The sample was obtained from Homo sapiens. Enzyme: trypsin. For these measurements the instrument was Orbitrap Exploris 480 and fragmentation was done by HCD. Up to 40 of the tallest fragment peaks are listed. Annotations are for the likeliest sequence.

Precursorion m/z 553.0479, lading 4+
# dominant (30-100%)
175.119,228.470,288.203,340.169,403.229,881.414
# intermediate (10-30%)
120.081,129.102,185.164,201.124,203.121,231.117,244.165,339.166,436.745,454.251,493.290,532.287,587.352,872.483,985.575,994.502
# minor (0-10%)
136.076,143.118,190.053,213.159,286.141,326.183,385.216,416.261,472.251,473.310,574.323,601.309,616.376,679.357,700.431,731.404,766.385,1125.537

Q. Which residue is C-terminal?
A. Lysine (K).

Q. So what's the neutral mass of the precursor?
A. 2208.162 Da, the result of (m/z minus 1.00728) times 4.

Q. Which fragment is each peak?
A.
y2	244.17
y4	473.31
y5	587.35
y6	700.43
y8	872.48
y8²⁺	436.75
y9	985.58
y9²⁺	493.29
b4	532.29
b5	679.36
b6	766.39
b7	881.41
b8	994.50
b9	1125.54
y1-H2O	129.10
LGD internal	286.14
imm(F)	120.08

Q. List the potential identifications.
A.
1. FRIDFSDIMVLGDINTKPK, probability 99%

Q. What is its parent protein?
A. Solute carrier family 12 member 2 (SLC12A2, P55011), residues 1079 to 1097.

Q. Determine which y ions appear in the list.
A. y2, y4, y5, y6, y8 and y9.